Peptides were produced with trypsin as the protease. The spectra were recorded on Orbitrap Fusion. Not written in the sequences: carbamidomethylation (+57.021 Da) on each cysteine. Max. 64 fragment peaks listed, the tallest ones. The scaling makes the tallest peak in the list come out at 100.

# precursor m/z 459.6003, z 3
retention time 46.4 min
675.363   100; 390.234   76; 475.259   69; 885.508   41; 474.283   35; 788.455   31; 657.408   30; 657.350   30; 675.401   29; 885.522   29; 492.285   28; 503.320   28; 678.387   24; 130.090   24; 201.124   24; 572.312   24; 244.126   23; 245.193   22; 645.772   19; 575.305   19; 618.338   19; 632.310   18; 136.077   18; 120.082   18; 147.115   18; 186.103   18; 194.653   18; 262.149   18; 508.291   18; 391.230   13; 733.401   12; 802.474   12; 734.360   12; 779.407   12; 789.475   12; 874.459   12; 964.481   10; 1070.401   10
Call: QLHIPLGDISVGK
Match confidence: high
Mods: none
Formula: C62H105N17O18
Theoretical neutral mass: 1375.7823 Da
Share of listed intensity explained: 54%
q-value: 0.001
Observed mass: 1375.779 Da
Residues the ladder does not order: Q1-I4, S10-G12
Fragment annotation: 147.12 y(1), 201.12 internal IS, 390.23 y(4), 474.28 b(4)-H2O, 475.26 b(4)-NH3, 492.29 b(4), 503.32 y(5), 572.31 b(5)-NH3, 618.34 y(6), 657.35 y(7)-H2O, 675.36 y(7), 788.46 y(8), 885.51 y(9)